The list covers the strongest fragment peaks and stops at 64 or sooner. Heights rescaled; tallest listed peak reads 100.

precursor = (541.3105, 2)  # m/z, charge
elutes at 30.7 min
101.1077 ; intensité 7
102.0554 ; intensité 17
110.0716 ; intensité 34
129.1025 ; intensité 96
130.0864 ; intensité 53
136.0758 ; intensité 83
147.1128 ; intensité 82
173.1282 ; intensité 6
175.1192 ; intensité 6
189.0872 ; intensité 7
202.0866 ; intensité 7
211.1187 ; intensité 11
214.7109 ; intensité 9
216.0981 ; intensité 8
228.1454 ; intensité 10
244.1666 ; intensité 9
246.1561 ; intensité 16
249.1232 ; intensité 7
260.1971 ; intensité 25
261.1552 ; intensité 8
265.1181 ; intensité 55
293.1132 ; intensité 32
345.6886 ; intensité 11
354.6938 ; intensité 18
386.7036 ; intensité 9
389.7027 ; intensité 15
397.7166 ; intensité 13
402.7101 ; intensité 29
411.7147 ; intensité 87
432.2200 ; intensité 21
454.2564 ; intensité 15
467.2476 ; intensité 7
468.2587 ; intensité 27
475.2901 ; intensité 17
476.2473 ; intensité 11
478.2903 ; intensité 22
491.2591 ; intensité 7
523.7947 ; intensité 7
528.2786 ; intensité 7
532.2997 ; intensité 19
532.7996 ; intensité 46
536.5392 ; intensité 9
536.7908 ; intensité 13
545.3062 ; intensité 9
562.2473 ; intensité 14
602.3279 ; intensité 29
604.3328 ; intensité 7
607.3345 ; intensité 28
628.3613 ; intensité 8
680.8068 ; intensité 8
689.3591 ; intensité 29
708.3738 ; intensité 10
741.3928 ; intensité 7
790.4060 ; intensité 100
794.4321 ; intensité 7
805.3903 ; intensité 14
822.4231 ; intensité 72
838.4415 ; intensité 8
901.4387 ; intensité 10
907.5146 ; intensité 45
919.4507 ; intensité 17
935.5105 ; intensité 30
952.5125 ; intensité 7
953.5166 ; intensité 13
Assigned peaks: [(147.1128, "y1+"), (260.1971, "y2+"), (475.2901, "y4+"), (604.3328, "y5+"), (741.3928, "y6+"), (228.1454, "b2+"), (478.2903, "b4+"), (607.3345, "b5+"), (708.3738, "b6+"), (354.6938, "b6++"), (822.4231, "b7+"), (411.7147, "b7++"), (935.5105, "b8+"), (468.2587, "b8++"), (129.1025, "y1-H2O+"), (130.0864, "y1-NH3+"), (211.1187, "b2-NH3+"), (345.6886, "b6-H2O++"), (805.3903, "b7-NH3+"), (402.7101, "b7-H2O++"), (794.4321, "a7+"), (907.5146, "a8+"), (532.2997, "parent-H2O++"), (532.7996, "parent-NH3++"), (216.0981, "TN internal"), (101.1077, "Imm-K"), (102.0554, "Imm-E"), (110.0716, "Imm-H")]
Candidate: ARIHETNLK
Estimated confidence: 99%
Modified residues: none | Chemical formula: C46H80N16O14 | Calculated mass: 1080.6040 Da | Cleavages seen: 7 of 8 | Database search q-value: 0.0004 | Protein match: Aconitate hydratase, mitochondrial (Aco2, Q99KI0) | Protein positions: 692-700 | Organism: Mus musculus | Termini: one end was not made by the enzyme

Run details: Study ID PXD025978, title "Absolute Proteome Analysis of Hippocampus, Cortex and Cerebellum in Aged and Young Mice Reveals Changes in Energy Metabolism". Taxonomy: Mus musculus. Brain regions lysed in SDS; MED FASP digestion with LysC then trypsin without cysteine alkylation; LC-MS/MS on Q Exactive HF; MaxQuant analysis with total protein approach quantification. Recorded for this sample: strain: C57BL/10J; extract: SDS lysate, MED FASP LysC and trypsin digest. The digestion used trypsin. Fragmentation by HCD; spectra measured on Q Exactive HF.